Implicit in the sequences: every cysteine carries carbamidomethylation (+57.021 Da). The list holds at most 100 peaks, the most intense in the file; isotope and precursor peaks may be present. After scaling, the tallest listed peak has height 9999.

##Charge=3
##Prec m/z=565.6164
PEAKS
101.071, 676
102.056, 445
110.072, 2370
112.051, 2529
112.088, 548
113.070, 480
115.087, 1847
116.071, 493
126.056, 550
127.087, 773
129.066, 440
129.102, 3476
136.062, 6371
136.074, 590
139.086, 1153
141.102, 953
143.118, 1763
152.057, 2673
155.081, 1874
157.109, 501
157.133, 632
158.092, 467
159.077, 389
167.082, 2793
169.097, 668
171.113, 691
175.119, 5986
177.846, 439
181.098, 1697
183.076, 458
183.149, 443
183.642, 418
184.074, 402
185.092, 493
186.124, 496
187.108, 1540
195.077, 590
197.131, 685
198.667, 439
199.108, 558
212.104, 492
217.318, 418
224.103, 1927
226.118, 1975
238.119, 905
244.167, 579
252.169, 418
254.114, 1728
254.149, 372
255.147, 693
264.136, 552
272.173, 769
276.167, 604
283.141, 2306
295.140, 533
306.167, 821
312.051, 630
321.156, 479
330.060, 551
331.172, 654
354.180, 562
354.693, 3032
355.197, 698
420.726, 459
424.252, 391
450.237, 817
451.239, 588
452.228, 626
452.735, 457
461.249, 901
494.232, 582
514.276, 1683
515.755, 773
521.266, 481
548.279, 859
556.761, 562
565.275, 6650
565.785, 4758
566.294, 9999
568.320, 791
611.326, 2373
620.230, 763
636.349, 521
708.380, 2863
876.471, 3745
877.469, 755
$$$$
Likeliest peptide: VAT(+79.97)PGQGKPAPPPQNR (90%)
PTMs: phosphorylation on T3
Monoisotopic mass: 1693.8301 Da
Share of listed intensity explained: 26%
Cleavages seen: 6 of 15
Species: Neurospora crassa
Observed mass: 1693.827 Da
Annotated peaks: 175.119 = y1; 514.276 = y4; 611.326 = y5; 306.167 = y5++; 708.380 = y6; 354.693 = y6++; 876.471 = y8; 171.113 = b2; 494.232 = b10++; 157.109 = y1-H2O; 158.092 = y1-NH3; 254.149 = b3-H3PO4; 143.118 = a2; 283.141 = internal PGQ; 101.071 = Imm-Q; 112.088 = Imm-R-NH3; 355.197 = y6++ 13C; 877.469 = y8 13C

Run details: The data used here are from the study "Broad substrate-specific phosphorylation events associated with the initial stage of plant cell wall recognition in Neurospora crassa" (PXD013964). Species of origin: Neurospora crassa. The digest was prepared with trypsin. Mass spectrometer used: Q Exactive.